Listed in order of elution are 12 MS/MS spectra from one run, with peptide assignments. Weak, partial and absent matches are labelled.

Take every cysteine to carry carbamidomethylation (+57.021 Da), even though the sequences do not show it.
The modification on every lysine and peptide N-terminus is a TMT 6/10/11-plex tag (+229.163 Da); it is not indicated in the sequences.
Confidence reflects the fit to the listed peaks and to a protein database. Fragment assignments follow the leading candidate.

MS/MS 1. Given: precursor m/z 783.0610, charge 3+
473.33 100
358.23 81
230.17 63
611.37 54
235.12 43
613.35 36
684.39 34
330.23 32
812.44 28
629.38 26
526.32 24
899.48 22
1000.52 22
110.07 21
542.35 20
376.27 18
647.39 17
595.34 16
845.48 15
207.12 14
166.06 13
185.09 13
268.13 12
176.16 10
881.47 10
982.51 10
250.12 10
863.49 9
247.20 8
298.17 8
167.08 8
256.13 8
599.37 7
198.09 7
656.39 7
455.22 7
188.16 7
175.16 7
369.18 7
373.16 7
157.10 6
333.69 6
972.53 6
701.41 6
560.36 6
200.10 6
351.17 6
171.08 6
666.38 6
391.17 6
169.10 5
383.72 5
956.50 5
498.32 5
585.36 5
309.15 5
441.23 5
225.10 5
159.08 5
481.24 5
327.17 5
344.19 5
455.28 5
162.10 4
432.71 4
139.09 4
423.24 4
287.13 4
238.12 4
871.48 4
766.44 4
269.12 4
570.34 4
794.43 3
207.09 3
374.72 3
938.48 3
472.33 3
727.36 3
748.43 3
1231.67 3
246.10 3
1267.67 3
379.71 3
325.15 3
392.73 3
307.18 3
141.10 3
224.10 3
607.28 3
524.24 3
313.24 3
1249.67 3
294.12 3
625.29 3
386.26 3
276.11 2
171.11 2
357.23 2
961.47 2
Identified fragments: [(110.07, "H immonium"), (141.10, "internal-PA-CO"), (157.10, "internal-PS-CO"), (159.08, "internal-AS"), (167.08, "internal-PS-H2O"), (169.10, "internal-PA"), (185.09, "internal-PS"), (200.10, "internal-AQ"), (207.12, "internal-PH-CO"), (230.17, "whole tag"), (235.12, "internal-PH"), (238.12, "internal-PAS-H2O"), (256.13, "internal-PAS"), (269.12, "internal-SAQ-H2O"), (287.13, "internal-SAQ"), (327.17, "internal-PASA"), (330.23, "a1"), (358.23, "b1"), (376.27, "y1"), (383.72, "y5-H3PO4++"), (432.71, "y5++"), (455.22, "internal-PASAQ"), (455.28, "b2"), (473.33, "y2"), (481.24, "y6++"), (498.32, "a3"), (526.32, "b3"), (542.35, "y3-H2O"), (560.36, "y3"), (585.36, "a4"), (595.34, "b4-H2O"), (613.35, "b4"), (629.38, "y4-H3PO4"), (656.39, "a5"), (666.38, "b5-H2O"), (684.39, "b5"), (727.36, "y4"), (766.44, "y5-H3PO4"), (794.43, "b6-H2O"), (812.44, "b6"), (863.49, "y6-H3PO4"), (871.48, "a7"), (881.47, "b7-H2O"), (899.48, "b7"), (961.47, "y6"), (972.53, "a8"), (982.51, "b8-H2O"), (1000.52, "b8"), (1249.67, "y10-H3PO4")]
Suggested sequence: QPASAQSTPSTTPHS(+79.97)SPK
Confidence: 0.60
Other contenders: QPASAQSTPSTTPHSS(+79.97)PK 0.40

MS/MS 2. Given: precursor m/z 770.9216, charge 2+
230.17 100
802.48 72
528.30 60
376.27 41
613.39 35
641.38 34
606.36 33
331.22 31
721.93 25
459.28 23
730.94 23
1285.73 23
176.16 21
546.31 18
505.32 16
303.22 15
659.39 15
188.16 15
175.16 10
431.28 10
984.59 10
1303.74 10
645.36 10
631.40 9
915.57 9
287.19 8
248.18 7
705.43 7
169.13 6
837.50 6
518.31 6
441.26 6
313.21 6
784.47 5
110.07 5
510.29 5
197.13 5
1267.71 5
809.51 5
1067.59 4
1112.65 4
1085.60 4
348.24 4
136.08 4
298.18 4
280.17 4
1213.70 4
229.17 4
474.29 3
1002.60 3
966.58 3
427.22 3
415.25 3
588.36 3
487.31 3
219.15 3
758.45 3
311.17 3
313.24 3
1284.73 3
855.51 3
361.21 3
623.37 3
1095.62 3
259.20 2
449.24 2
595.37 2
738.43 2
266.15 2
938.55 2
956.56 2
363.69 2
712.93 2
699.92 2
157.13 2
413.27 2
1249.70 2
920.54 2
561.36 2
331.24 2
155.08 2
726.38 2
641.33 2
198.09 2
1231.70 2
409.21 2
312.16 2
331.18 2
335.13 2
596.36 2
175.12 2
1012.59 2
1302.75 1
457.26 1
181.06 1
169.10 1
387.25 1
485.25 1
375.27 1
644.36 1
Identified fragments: [(169.13, "internal-PV-CO"), (197.13, "internal-PV"), (230.17, "whole tag"), (280.17, "internal-PVT-H2O"), (298.18, "internal-PVT"), (303.22, "a1"), (331.22, "b1"), (376.27, "y1"), (427.22, "internal-PVTE"), (431.28, "a2"), (441.26, "b2-H2O"), (459.28, "b2"), (487.31, "y2-H2O"), (505.32, "y2"), (528.30, "b3-H3PO4"), (588.36, "y3-H2O"), (606.36, "y3"), (641.38, "b4-H3PO4"), (705.43, "y4"), (721.93, "precursor-H3PO4++"), (738.43, "b5-H3PO4"), (784.47, "y5-H2O"), (802.48, "y5"), (837.50, "b6-H3PO4"), (915.57, "y6"), (938.55, "b7-H3PO4"), (984.59, "y7-H3PO4"), (1067.59, "b8-H3PO4"), (1112.65, "y8-H3PO4")]
Suggested sequence: TQS(+79.97)LPVTEK
Confidence: 0.99
Molecular formula: C59[13C]8H116N13[15N]2O23P

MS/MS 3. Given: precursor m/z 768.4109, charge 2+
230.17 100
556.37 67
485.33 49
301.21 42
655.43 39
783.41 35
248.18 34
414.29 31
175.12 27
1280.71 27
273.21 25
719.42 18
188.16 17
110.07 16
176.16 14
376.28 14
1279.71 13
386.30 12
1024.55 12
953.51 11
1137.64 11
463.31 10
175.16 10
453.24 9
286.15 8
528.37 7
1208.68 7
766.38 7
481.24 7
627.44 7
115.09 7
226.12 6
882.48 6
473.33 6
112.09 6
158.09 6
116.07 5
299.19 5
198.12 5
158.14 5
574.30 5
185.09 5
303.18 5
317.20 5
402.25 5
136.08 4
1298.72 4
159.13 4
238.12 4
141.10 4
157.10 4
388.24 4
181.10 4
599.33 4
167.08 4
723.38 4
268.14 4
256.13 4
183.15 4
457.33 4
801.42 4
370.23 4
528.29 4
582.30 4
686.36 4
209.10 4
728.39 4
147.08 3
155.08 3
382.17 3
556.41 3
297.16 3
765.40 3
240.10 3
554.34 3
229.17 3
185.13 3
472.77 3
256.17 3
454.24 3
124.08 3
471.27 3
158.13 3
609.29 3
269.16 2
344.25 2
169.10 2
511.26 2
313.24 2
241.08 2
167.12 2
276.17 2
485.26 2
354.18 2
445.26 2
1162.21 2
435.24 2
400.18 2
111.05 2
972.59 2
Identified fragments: [(112.09, "R-NH3 immonium"), (157.10, "internal-PS-CO"), (158.09, "y1-NH3"), (167.08, "internal-PS-H2O"), (175.12, "y1"), (185.09, "internal-PS"), (185.13, "internal-LA"), (230.17, "whole tag"), (238.12, "internal-PSA-H2O"), (256.13, "internal-PSA"), (256.17, "internal-LAA"), (273.21, "a1"), (286.15, "y2-NH3"), (301.21, "b1"), (303.18, "y2"), (386.30, "a2"), (402.25, "y3"), (414.29, "b2"), (457.33, "a3"), (471.27, "y4-H3PO4"), (485.33, "b3"), (528.29, "y5-H3PO4"), (528.37, "a4"), (556.37, "b4"), (599.33, "y6-H3PO4"), (627.44, "a5"), (655.43, "b5"), (686.36, "y7-H3PO4"), (719.42, "precursor-H3PO4++"), (783.41, "y8-H3PO4"), (882.48, "y9-H3PO4"), (953.51, "y10-H3PO4"), (1024.55, "y11-H3PO4"), (1137.64, "y12-H3PO4")]
Suggested sequence: ALAAVPSAGS(+79.97)VQR
Confidence: 0.98
Molecular formula: C60[13C]4H112N18[15N]O22P

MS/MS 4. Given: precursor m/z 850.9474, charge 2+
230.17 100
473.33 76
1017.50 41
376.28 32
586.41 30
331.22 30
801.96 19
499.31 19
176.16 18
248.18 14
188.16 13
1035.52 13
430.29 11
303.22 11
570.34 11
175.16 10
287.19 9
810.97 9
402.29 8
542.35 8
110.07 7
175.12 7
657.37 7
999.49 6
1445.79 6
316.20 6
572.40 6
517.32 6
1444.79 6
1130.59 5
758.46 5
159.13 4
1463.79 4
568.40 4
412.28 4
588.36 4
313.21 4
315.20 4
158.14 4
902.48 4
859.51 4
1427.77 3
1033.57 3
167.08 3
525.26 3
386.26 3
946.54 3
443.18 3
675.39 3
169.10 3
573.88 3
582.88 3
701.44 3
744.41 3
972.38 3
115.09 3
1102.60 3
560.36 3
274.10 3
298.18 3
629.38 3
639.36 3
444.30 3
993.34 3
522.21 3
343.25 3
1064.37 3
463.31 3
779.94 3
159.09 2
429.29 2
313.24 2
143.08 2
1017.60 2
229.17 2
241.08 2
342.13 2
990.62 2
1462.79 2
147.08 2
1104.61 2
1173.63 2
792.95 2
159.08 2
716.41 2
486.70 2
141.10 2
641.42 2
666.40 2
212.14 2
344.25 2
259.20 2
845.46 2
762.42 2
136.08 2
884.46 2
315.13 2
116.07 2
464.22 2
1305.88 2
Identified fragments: [(159.08, "internal-AS"), (230.17, "whole tag"), (274.10, "internal-TGD"), (303.22, "a1"), (331.22, "b1"), (376.28, "y1"), (402.29, "a2"), (412.28, "b2-H2O"), (430.29, "b2"), (473.33, "y2"), (499.31, "b3-H3PO4"), (568.40, "y3-H2O"), (570.34, "b4-H3PO4"), (586.41, "y3"), (657.37, "b5-H3PO4"), (701.44, "y4"), (744.41, "b6-H3PO4"), (758.46, "y5"), (801.96, "precursor-H3PO4++"), (845.46, "b7-H3PO4"), (859.51, "y6"), (902.48, "b8-H3PO4"), (946.54, "y7"), (1017.50, "b9-H3PO4"), (1033.57, "y8"), (1104.61, "y9"), (1130.59, "b10-H3PO4"), (1173.63, "y10-H3PO4")]
Suggested sequence: TVS(+79.97)ASSTGDLPK
Confidence: 0.75
Other contenders: TVSAS(+79.97)STGDLPK 0.20

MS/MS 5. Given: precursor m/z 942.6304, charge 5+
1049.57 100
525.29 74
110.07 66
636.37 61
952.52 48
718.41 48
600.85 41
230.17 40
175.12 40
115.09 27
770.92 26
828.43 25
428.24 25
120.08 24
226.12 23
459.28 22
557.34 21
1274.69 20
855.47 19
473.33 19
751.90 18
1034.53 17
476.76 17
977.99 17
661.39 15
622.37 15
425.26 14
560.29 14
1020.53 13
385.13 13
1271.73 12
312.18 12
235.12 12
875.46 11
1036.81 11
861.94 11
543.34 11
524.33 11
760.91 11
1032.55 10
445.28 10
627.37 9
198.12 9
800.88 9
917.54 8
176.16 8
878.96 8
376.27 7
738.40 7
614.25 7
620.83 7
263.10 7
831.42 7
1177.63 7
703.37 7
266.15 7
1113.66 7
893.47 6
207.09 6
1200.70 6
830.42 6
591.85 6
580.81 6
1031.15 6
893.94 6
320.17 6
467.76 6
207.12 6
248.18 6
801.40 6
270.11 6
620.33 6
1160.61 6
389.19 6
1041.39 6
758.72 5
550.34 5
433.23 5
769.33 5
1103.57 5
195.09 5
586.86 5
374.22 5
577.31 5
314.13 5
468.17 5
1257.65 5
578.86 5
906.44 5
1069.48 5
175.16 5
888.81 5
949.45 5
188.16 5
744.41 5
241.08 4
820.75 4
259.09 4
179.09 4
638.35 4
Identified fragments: [(110.07, "H immonium"), (120.08, "F immonium"), (175.12, "y1"), (195.09, "internal-HG"), (198.12, "internal-PQ-CO"), (207.12, "internal-PH-CO"), (226.12, "internal-PQ"), (230.17, "whole tag"), (235.12, "internal-PH"), (241.08, "internal-EE-H2O"), (259.09, "internal-EE"), (263.10, "internal-FD"), (270.11, "internal-PGD"), (312.18, "y2"), (374.22, "b2"), (385.13, "internal-PGDD"), (389.19, "internal-PPHG"), (425.26, "y3"), (428.24, "y7++"), (459.28, "b5++"), (476.76, "y8++"), (524.33, "y4"), (525.29, "y9++"), (557.34, "b7++"), (560.29, "b4"), (580.81, "y10-NH3++"), (591.85, "b8-H2O++"), (600.85, "b8++"), (627.37, "b9-H2O++"), (636.37, "b9++"), (661.39, "y5"), (703.37, "y12++"), (718.41, "y6"), (770.92, "b12++"), (828.43, "b13++"), (855.47, "y7"), (878.96, "b14++"), (917.54, "b5"), (952.52, "y8"), (977.99, "b16-H3PO4++"), (1032.55, "y9-NH3"), (1034.53, "b17-H3PO4++"), (1049.57, "y9"), (1113.66, "b7"), (1160.61, "y10-NH3"), (1177.63, "y10"), (1200.70, "b8"), (1257.65, "y11-NH3"), (1271.73, "b9"), (1274.69, "y11")]
Suggested sequence: GSGEKPVSAPGDDTES(+79.97)LHS(+79.97)QGEEEFDMPQPPHGHVLHR
Confidence: 0.85
Other contenders: GSGEKPVSAPGDDT(+79.97)ESLHS(+79.97)QGEEEFDMPQPPHGHVLHR 0.10
Molecular formula: C189[13C]8H302N54[15N]2O72P2S

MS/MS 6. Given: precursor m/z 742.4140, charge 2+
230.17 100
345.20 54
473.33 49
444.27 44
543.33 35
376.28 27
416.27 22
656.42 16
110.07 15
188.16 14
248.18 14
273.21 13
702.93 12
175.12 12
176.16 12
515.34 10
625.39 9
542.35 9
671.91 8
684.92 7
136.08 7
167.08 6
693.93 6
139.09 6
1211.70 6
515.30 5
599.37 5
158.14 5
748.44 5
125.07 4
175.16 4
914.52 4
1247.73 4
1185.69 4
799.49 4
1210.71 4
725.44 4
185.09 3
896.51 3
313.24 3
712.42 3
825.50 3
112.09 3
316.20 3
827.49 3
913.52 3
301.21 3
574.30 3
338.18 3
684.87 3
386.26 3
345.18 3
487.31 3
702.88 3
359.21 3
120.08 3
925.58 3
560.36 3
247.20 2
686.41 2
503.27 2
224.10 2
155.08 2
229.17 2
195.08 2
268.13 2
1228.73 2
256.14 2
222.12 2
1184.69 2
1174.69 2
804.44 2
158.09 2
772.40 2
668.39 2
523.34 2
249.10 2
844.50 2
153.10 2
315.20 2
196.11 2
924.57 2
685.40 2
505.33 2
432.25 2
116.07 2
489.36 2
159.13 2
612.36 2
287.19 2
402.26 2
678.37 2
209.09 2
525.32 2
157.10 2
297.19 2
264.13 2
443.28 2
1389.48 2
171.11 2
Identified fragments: [(230.17, "whole tag"), (345.20, "b1"), (376.28, "y1"), (416.27, "a2"), (444.27, "b2"), (473.33, "y2"), (515.34, "a3"), (525.32, "b3-H2O"), (542.35, "y3-H2O"), (543.33, "b3"), (560.36, "y3"), (656.42, "b4"), (725.44, "b5-H3PO4"), (913.52, "b7-H3PO4")]
Suggested sequence: DVVLS(+79.97)TSPK
Confidence: 0.40
Other contenders: DVVLSTS(+79.97)PK 0.40; DVVLST(+79.97)SPK 0.20

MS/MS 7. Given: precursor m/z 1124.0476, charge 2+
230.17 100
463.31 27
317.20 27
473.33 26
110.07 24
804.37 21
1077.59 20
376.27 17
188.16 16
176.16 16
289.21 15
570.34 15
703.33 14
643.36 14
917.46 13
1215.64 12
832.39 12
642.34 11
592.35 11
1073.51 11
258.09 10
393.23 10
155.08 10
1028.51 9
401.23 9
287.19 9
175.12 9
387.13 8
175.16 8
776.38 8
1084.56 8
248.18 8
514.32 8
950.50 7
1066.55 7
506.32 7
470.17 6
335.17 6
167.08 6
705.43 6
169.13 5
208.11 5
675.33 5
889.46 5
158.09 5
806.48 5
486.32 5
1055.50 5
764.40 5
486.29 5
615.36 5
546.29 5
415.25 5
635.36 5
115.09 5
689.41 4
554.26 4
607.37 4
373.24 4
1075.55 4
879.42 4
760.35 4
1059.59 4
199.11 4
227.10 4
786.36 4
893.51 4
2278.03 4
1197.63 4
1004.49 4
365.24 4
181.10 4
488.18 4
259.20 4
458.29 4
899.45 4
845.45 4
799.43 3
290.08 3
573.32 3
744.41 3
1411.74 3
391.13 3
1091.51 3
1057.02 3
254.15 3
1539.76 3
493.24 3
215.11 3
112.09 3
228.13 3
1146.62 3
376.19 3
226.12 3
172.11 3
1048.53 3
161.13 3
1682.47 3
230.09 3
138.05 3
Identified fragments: [(230.17, "whole tag"), (259.20, "a1"), (287.19, "b1"), (373.24, "a2"), (376.27, "y1"), (401.23, "b2"), (473.33, "y2"), (486.32, "a3"), (514.32, "b3"), (615.36, "a4"), (643.36, "b4"), (689.41, "y4-H3PO4"), (744.41, "b5"), (845.45, "b6")]
Suggested sequence: GNIETTSEDGQVFS(+79.97)PK
Confidence: 0.85
Molecular formula: C88[13C]8H154N21[15N]2O36P

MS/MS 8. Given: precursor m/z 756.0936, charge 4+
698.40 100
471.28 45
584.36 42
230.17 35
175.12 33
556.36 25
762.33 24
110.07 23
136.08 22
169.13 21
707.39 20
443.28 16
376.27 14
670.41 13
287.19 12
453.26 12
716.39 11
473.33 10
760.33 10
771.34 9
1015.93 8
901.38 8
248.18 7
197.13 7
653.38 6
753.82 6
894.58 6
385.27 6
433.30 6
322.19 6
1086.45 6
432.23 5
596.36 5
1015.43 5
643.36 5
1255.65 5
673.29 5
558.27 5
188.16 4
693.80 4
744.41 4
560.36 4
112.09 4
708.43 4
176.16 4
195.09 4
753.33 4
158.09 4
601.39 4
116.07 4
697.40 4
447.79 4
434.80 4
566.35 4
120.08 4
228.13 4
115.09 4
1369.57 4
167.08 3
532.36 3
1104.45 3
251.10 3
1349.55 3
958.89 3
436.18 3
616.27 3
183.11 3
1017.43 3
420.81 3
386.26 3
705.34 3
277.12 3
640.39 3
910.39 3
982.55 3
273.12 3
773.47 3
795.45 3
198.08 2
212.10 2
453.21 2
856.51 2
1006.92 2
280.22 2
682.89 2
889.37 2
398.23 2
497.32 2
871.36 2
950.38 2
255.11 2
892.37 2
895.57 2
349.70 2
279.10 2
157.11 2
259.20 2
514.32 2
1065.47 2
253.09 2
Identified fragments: [(110.07, "H immonium"), (112.09, "R-NH3 immonium"), (136.08, "Y immonium"), (157.11, "y1-H2O"), (158.09, "y1-NH3"), (169.13, "internal-PV-CO"), (175.12, "y1"), (195.09, "internal-HG"), (197.13, "internal-PV"), (212.10, "internal-NP"), (228.13, "internal-LN"), (230.17, "whole tag"), (251.10, "internal-DY-CO"), (253.09, "internal-DH"), (259.20, "a1"), (273.12, "y2-NH3"), (279.10, "internal-DY"), (287.19, "b1"), (436.18, "y3-NH3"), (443.28, "a3"), (453.21, "y3"), (453.26, "b3-H2O"), (471.28, "b3"), (556.36, "a4"), (566.35, "b4-H2O"), (584.36, "b4"), (616.27, "y4"), (670.41, "a5"), (673.29, "y5"), (693.80, "y12-H3PO4++"), (698.40, "b5"), (760.33, "y6"), (762.33, "y13-H3PO4++"), (795.45, "b6"), (871.36, "y7-H2O"), (889.37, "y7"), (901.38, "y15-H3PO4++"), (958.89, "y16-H3PO4++"), (1015.43, "y17-H3PO4++"), (1015.93, "y17-H3PO4++ isotope"), (1017.43, "y8"), (1086.45, "y9-H2O"), (1104.45, "y9")]
Suggested sequence: GPSLNPVLDYDHGS(+79.97)RSQESGYYDR
Confidence: 0.75
Other contenders: GPSLNPVLDYDHGSRS(+79.97)QESGYYDR 0.25

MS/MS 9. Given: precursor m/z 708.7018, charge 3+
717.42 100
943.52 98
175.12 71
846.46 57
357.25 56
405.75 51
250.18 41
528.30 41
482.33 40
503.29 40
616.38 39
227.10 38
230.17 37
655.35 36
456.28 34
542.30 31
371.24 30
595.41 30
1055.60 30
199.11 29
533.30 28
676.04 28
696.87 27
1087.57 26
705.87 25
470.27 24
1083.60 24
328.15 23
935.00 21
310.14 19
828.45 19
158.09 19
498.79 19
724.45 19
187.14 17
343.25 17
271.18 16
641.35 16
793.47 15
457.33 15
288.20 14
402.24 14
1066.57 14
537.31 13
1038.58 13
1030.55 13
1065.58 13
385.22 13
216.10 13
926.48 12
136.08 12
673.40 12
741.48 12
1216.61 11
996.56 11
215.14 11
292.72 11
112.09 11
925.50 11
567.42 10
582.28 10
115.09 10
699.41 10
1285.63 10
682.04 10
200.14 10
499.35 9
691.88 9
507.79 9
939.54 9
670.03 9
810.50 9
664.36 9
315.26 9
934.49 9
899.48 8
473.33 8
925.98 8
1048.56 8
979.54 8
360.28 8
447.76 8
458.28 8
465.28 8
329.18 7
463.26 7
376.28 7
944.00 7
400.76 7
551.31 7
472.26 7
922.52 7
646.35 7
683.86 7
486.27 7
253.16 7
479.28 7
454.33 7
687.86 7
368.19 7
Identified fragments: [(112.09, "R-NH3 immonium"), (158.09, "y1-NH3"), (175.12, "y1"), (187.14, "internal-TL-CO"), (199.11, "internal-PE-CO"), (215.14, "internal-TL"), (216.10, "internal-TN"), (227.10, "internal-PE"), (230.17, "whole tag"), (250.18, "b2++"), (271.18, "y2-NH3"), (288.20, "y2"), (310.14, "internal-PET-H2O"), (315.26, "a1"), (328.15, "internal-PET"), (329.18, "internal-LTN"), (343.25, "b1"), (371.24, "b4++"), (385.22, "y3-NH3"), (402.24, "y3"), (405.75, "b5-H3PO4++"), (463.26, "y8-H2O++"), (470.27, "b6-H3PO4++"), (472.26, "y8++"), (482.33, "b2-NH3"), (486.27, "y4-NH3"), (498.79, "b7-H3PO4++"), (499.35, "b2"), (503.29, "y4"), (542.30, "b8-H3PO4++"), (582.28, "b8-H2O++"), (595.41, "b3-NH3"), (616.38, "y5"), (655.35, "b10-H3PO4++"), (676.04, "precursor-H3PO4+++"), (699.41, "y6-H2O"), (705.87, "b11-H3PO4++"), (717.42, "y6"), (724.45, "b4-NH3"), (741.48, "b4"), (810.50, "b5-H3PO4"), (828.45, "y7-H2O"), (846.46, "y7"), (925.50, "y8-H2O"), (926.48, "y8-NH3"), (939.54, "b6-H3PO4"), (943.52, "y8"), (996.56, "b7-H3PO4"), (1030.55, "y9"), (1083.60, "b8-H3PO4"), (1087.57, "y10"), (1216.61, "y11"), (1285.63, "y12-H3PO4")]
Suggested sequence: LRLES(+79.97)EGSPETLTNLR
Confidence: 0.99
Molecular formula: C84[13C]4H152N24[15N]O33P

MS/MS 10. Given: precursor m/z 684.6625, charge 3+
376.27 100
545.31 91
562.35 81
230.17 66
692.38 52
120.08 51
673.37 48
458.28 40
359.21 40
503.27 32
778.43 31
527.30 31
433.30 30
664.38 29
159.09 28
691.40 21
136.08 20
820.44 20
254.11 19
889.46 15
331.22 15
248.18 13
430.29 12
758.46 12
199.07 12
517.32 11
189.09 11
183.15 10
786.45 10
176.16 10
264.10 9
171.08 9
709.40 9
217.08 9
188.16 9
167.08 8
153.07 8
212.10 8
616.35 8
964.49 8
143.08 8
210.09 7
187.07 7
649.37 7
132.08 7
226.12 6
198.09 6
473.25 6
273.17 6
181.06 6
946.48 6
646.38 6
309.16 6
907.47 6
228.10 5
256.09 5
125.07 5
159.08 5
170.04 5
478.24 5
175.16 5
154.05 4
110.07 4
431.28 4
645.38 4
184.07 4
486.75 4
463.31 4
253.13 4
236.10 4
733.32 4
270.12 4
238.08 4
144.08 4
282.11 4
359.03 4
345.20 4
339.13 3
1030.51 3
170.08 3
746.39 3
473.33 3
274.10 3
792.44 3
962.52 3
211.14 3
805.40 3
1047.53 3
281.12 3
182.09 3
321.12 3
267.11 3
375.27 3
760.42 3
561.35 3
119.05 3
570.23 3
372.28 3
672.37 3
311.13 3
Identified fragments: [(120.08, "F immonium"), (159.08, "internal-TG"), (159.09, "W immonium"), (187.07, "internal-GE"), (189.09, "internal-ES-CO"), (199.07, "internal-ES-H2O"), (217.08, "internal-ES"), (230.17, "whole tag"), (256.09, "internal-GES-H2O"), (273.17, "y2-NH3++"), (274.10, "internal-GES"), (331.22, "a1"), (359.21, "b1"), (376.27, "y1"), (430.29, "a2"), (458.28, "b2"), (517.32, "a3"), (527.30, "b3-H2O"), (545.31, "b3"), (562.35, "y2"), (664.38, "a4"), (691.40, "y3"), (692.38, "b4"), (760.42, "y4-H2O"), (778.43, "y4"), (792.44, "a5"), (820.44, "b5"), (889.46, "b6-H3PO4"), (907.47, "y5"), (946.48, "y6-H2O"), (964.49, "y6"), (1047.53, "b8-H3PO4")]
Suggested sequence: EVSFQS(+79.97)TGESEWK
Confidence: 0.85
Other contenders: EVSFQST(+79.97)GESEWK 0.10
Molecular formula: C82[13C]8H137N18[15N]2O32P

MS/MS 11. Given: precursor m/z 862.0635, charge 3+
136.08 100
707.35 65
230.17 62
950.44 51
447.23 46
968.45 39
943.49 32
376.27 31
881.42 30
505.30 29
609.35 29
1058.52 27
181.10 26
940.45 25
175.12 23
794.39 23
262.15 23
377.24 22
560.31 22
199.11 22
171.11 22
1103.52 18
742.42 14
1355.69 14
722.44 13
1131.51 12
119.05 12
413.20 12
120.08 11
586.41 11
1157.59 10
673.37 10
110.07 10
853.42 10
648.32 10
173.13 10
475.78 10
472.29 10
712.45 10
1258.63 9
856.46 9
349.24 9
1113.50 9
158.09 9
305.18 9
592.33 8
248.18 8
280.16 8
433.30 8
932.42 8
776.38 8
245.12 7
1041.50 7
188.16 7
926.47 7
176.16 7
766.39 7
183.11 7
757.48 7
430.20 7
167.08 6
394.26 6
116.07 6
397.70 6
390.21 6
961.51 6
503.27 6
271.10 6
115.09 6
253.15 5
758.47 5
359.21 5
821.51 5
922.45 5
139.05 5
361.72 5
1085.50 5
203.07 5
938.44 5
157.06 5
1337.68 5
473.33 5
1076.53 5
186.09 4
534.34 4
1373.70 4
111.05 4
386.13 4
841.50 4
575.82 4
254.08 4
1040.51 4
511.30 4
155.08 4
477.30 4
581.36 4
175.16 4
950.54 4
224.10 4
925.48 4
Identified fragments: [(120.08, "F immonium"), (136.08, "Y immonium"), (158.09, "y1-NH3"), (171.11, "internal-LG"), (175.12, "y1"), (181.10, "internal-PT-H2O"), (186.09, "internal-GQ"), (199.11, "internal-PT"), (203.07, "internal-SD"), (230.17, "whole tag"), (245.12, "y2-NH3"), (262.15, "y2"), (349.24, "a1"), (377.24, "b1"), (390.21, "y3"), (413.20, "internal-PTVD"), (430.20, "y4-NH3"), (447.23, "y4"), (477.30, "a2"), (505.30, "b2"), (560.31, "y5"), (592.33, "b3"), (707.35, "b4"), (742.42, "y7-H3PO4"), (766.39, "a5"), (776.38, "b5-H2O"), (794.39, "b5"), (853.42, "a6"), (856.46, "y8-H3PO4"), (881.42, "b6"), (940.45, "a7"), (943.49, "y9-H3PO4"), (950.44, "b7-H2O"), (968.45, "b7"), (1058.52, "y10-H3PO4"), (1103.52, "a8"), (1113.50, "b8-H2O"), (1131.51, "b8"), (1157.59, "y11-H3PO4"), (1258.63, "y12-H3PO4"), (1355.69, "y13-H3PO4")]
Suggested sequence: FQSDSSSYPTVDSNS(+79.97)LLGQSR
Confidence: 0.98
Molecular formula: C103[13C]4H168N28[15N]O43P

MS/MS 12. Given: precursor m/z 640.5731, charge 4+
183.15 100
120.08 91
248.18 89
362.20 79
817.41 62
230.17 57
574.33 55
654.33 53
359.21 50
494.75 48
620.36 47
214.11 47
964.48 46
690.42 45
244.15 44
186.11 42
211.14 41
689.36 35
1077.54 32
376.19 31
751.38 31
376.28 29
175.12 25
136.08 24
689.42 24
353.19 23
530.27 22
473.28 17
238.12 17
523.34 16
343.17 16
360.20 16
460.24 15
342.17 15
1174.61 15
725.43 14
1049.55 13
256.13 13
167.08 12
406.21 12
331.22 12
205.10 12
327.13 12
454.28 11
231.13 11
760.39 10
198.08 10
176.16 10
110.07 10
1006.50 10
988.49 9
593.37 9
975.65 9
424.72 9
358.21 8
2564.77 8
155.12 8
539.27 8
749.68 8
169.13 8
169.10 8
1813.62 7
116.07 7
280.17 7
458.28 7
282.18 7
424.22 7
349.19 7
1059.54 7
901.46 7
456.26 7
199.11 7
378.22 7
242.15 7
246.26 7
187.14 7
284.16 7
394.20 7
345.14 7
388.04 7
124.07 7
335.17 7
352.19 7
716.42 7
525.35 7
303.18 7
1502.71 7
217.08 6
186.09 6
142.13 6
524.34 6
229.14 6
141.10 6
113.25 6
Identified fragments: [(120.08, "F immonium"), (175.12, "y1"), (230.17, "whole tag"), (238.12, "internal-PAS-H2O"), (256.13, "internal-PAS"), (282.18, "internal-API"), (303.18, "y2"), (331.22, "a1"), (343.17, "y3-NH3"), (345.14, "internal-GADT"), (358.21, "internal-PLF"), (359.21, "b1"), (360.20, "y3"), (424.22, "internal-PPASA"), (456.26, "b2"), (473.28, "y4"), (574.33, "y5"), (654.33, "b4-H3PO4"), (689.36, "y6"), (751.38, "b5-H3PO4"), (760.39, "y7"), (817.41, "y8"), (964.48, "y9"), (1006.50, "b8-H3PO4"), (1077.54, "b9-H3PO4"), (1174.61, "y11")]
Suggested sequence: EPES(+79.97)PPASAPIPLFGADTIGQR
Confidence: 0.99
Molecular formula: C108[13C]4H177N27[15N]O38P

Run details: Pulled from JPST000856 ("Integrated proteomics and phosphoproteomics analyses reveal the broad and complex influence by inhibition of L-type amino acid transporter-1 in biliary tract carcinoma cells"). Species sampled: Homo sapiens. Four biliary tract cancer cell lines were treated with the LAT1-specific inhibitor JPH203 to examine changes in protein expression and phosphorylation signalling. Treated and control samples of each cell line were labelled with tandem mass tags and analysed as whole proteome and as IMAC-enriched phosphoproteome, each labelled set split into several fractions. Conditions of this sample: strain: KKU-100; material: biliary tract cancer cells; extract: IMAC phosphopeptide enrichment. The peptides come from proteins digested with trypsin. These spectra were measured on Q Exactive.